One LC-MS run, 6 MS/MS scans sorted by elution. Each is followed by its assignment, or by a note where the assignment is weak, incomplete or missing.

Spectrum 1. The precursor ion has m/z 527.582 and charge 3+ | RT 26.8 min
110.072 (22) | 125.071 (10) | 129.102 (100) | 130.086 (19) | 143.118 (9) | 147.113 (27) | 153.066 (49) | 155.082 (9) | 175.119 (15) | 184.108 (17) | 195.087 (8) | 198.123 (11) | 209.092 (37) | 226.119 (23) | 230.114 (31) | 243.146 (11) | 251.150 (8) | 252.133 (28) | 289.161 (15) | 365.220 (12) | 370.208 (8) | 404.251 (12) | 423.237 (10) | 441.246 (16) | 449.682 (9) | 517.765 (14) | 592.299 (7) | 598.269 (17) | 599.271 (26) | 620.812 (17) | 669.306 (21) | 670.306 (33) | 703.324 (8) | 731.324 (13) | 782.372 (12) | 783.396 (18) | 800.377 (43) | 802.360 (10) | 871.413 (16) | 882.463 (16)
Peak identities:
- 147.113: y1
- 404.251: y4
- 449.682: y8²⁺
- 243.146: b2
- 129.102: y1-H2O
- 130.086: y1-NH3
- 703.324: y7-H3PO4
- 800.377: y8-H3PO4
- 871.413: y9-H3PO4
- 592.299: y12-H3PO4²⁺
- 620.812: y13-H3PO4²⁺
- 226.119: b2-NH3
- 370.208: internal KGPS
First choice: NKGPSKAPS(+79.97)DDGSLK
Est. probability: 0.95
Cleavages seen: 4 of 14
Source protein: Unconventional myosin-XVIIIa (Myo18a, Q9JMH9)
Precursor neutral mass: 1579.724 Da

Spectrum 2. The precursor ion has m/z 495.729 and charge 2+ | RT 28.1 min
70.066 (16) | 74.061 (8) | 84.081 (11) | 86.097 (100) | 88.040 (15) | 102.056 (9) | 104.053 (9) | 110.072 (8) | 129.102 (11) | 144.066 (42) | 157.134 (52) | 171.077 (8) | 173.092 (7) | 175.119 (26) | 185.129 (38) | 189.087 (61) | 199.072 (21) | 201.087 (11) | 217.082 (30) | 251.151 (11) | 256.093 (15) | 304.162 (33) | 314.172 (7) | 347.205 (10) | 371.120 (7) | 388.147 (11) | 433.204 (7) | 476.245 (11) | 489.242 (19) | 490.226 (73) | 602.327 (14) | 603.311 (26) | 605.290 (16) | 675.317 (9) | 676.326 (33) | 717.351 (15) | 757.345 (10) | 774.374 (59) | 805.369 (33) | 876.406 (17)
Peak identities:
- 175.119: y1
- 304.162: y2
- 433.204: y3
- 490.226: y4
- 603.311: y5
- 717.351: y6
- 774.374: y7
- 217.082: b2
- 388.147: b4
- 757.345: y7-NH3
- 199.072: b2-H2O
- 256.093: b3-H2O
- 371.120: b4-NH3
- 88.040: a1
- 189.087: a2
- 74.061: imm(T)
- 86.097: imm(L/I)
- 102.056: imm(E)
First choice: DTGNIGQ(+0.98)ER
Est. probability: 0.99
Cleavages seen: 7 of 8
Source protein: Spectrin beta chain, non-erythrocytic 1 (Sptbn1, Q62261)
Precursor neutral mass: 989.443 Da

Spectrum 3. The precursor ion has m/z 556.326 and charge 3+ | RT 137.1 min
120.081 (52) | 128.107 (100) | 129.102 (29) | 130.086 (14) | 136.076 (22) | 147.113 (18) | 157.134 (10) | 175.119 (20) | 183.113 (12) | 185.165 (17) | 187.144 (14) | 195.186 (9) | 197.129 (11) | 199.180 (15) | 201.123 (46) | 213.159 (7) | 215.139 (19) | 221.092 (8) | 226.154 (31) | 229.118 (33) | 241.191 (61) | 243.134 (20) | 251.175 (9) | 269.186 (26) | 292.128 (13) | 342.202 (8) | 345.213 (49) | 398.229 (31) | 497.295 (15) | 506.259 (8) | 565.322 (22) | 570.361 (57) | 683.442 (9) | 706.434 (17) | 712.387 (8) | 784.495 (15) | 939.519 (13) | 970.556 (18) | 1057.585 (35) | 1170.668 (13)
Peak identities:
- 147.113: y1
- 345.213: y3
- 570.361: y5
- 683.442: y6
- 784.495: y7
- 970.556: y9
- 1057.585: y10
- 1170.668: y11
- 269.186: b2
- 398.229: b3
- 497.295: b4
- 129.102: y1-H2O
- 130.086: y1-NH3
- 251.175: b2-H2O
- 128.107: a1
- 241.191: a2
- 183.113: internal LS-H2O
- 185.165: internal VL-CO
- 187.144: internal TL-CO
- 197.129: internal TL-H2O
- 201.123: internal LS
- 213.159: internal VL
- 215.139: internal TL
- 226.154: internal PK
- 229.118: internal EV
- 243.134: internal LE
- 342.202: internal LEV
First choice: (+42.01)-LLEVLSGETLPKPTK
Est. probability: 0.85
Not ruled out: another sequence or form (0.15)
Cleavages seen: 10 of 14
Source protein: Spectrin beta chain (Sptbn2, Q68FG2)
Precursor neutral mass: 1665.956 Da

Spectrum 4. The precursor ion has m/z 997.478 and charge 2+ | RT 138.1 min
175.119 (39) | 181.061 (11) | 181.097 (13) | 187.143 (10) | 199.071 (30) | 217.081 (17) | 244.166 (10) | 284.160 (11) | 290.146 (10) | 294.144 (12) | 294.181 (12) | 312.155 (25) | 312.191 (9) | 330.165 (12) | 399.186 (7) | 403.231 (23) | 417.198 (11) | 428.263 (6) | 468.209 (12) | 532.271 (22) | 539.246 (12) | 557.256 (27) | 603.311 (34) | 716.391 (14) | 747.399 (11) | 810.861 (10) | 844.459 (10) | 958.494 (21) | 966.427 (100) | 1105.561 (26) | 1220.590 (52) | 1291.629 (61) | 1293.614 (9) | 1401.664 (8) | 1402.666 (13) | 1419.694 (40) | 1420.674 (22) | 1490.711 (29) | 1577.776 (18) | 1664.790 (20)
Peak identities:
- 175.119: y1
- 290.146: y2
- 403.231: y3
- 532.271: y4
- 603.311: y5
- 716.391: y6
- 844.459: y7
- 958.494: y8
- 1105.561: y9
- 1220.590: y10
- 1291.629: y11
- 1419.694: y12
- 1490.711: y13
- 1664.790: y15
- 217.081: b2
- 330.165: b3
- 417.198: b4
- 1401.664: y12-H2O
- 1402.666: y12-NH3
- 199.071: b2-H2O
- 312.155: b3-H2O
- 399.186: b4-H2O
- 557.256: b6-H2O
First choice: (+42.01)-SSLSSAQADFNQLAELDR
Est. probability: 0.80
Not ruled out: another sequence or form (0.20)
Precursor neutral mass: 1992.941 Da

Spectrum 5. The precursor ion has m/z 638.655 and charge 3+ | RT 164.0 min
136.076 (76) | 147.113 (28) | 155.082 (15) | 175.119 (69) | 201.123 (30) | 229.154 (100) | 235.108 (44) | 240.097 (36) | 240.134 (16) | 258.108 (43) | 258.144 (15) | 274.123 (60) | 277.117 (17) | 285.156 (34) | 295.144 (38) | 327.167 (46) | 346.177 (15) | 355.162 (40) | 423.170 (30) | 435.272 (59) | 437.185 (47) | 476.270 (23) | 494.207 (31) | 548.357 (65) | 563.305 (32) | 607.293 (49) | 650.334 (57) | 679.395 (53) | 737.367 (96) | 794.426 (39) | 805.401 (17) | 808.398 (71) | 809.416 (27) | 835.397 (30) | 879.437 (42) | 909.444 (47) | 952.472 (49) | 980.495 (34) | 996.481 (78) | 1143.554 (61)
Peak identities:
- 175.119: y1
- 435.272: y3
- 548.357: y4
- 679.395: y5
- 794.426: y6
- 909.444: y7
- 996.481: y8
- 1143.554: y9
- 355.162: b4-H2O
- 285.156: internal ING
First choice: ESGVINGLFSDDMLFLR with an M+1 precursor
Est. probability: 0.95
Cleavages seen: 8 of 16
Source protein: WD repeat-containing protein 47 (Wdr47, Q8CGF6)
Precursor neutral mass: 1912.943 Da (M+1 peak)

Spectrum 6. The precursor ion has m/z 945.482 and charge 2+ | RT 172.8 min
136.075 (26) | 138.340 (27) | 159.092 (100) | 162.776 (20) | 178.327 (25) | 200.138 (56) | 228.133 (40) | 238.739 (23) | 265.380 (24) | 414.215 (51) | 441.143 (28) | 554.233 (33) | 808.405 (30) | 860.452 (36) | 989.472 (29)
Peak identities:
- 860.452: y8
- 989.472: y9
- 228.133: b2
- 414.215: b3
- 200.138: a2
- 159.092: imm(W)
First choice: NIWMELLEEAVQNATK with an M+1 precursor
Est. probability: 0.80
Not ruled out: another sequence or form (0.20)
Precursor neutral mass: 1888.949 Da (M+1 peak)

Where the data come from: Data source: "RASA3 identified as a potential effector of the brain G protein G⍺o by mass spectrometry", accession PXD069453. Taxon: Mus musculus. The sample: material: whole brain lysate immunoprecipitate; treatment: anti-Gαo IP, GDP; dose: 100 µM nucleotide; extract: gel plug in-gel tryptic digest. Proteins were cut into peptides with trypsin. Acquisition: HCD on Q Exactive Plus.